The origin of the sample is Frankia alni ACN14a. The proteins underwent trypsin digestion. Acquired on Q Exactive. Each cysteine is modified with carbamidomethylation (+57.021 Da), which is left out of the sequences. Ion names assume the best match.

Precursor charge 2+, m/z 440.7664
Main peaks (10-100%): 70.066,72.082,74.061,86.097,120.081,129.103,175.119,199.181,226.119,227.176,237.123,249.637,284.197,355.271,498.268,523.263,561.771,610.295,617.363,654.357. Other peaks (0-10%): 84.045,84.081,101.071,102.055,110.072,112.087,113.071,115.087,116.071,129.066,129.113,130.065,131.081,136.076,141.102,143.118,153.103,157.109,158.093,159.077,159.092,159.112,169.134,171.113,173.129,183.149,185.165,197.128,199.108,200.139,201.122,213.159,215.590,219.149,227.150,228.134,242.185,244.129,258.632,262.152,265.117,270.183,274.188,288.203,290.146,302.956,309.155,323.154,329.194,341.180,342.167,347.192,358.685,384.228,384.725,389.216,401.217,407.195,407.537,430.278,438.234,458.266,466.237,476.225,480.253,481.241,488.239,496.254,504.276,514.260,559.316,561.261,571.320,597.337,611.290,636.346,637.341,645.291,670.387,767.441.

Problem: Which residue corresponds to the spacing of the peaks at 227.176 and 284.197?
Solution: The residue mass of glycine (G) is 57.021, which matches the gap of 57.021.

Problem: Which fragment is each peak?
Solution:
175.119: y1 +R
401.217: y3 +PE
498.268: y4 +P
249.637: y4^2+
597.337: y5 +V
654.357: y6 +G
767.441: y7 +L
384.228: y7^2+
227.176: b2 +LL
284.197: b3 +G
157.109: y1-18
158.093: y1-17
480.253: y4-18
481.241: y4-17
636.346: y6-18
199.181: a2
143.118: int. LG-28
169.134: int. VP-28
171.113: int. LG
197.128: int. VP
270.183: int. LGV
70.066: Imm-P
72.082: Imm-V
84.045: Imm-E-18
86.097: Imm-L/I
102.055: Imm-E
112.087: Imm-R-17
129.113: Imm-R

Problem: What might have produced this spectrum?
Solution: LLGVPPER
Match confidence: firm, 99%
Lower-ranked matches: nothing close

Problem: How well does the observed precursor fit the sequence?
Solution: The expected m/z is 440.7662, making the error +0.5 ppm.

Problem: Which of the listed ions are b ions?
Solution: b2 and b3.